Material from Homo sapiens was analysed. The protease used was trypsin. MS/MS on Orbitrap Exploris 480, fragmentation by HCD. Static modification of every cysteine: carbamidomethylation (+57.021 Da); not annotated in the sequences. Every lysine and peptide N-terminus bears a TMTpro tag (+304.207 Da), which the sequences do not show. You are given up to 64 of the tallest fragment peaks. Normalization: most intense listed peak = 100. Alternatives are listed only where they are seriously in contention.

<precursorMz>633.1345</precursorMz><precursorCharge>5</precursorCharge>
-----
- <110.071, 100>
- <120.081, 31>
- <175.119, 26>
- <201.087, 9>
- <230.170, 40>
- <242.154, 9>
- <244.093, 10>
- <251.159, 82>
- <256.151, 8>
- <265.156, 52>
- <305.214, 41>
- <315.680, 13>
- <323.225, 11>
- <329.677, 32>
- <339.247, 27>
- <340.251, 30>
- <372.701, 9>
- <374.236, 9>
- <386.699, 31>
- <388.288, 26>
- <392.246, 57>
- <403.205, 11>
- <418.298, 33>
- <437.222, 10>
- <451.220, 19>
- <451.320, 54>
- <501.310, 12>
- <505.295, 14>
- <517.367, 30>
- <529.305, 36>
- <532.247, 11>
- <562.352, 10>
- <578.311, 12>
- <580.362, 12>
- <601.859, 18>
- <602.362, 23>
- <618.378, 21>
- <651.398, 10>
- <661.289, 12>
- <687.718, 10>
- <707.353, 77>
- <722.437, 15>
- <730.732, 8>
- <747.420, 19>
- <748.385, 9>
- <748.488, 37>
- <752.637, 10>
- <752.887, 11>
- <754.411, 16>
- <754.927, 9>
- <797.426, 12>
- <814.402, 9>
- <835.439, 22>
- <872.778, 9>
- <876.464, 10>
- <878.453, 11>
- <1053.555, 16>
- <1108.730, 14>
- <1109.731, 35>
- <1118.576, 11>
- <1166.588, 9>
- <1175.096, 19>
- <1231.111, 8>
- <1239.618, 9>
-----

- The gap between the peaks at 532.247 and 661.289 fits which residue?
  A gap of 129.042 fits glutamate (E), residue mass 129.043.

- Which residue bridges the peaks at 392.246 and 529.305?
  Peak-to-peak difference 137.059; matches histidine (H), residue mass 137.059.

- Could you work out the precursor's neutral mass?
  Take the m/z, subtract 1.00728, multiply what remains by 5, and you get 3160.636 Da.

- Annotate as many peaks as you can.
  110.071 is imm(H), 392.246 is b1, 265.156 is b2++, 305.214 is whole tag, 529.305 is b2, 329.677 is b3++, 386.699 is b4++, 175.119 is y1, 835.439 is y19+++, 451.220 is b5++, 754.411 is y17+++, 501.310 is a2, 661.289 is y5, 797.426 is y18+++, 532.247 is y4, 878.453 is y20+++, 403.205 is y3, 687.718 is y15+++, 814.402 is b12++, 256.151 is b2-H2O++, 730.732 is y16+++

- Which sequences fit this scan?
  SHENEAEALRGEIQSLKEENNR [very strong]
Probable second peptide in the scan: EALEEAEKAQVAAEK, 4+, precursor 632.87. Ions: 451.320 is y1, 505.295 is b2, 580.362 is y2, 618.378 is b3, 651.398 is y3, 722.437 is y4, 747.420 is b4, 876.464 is b5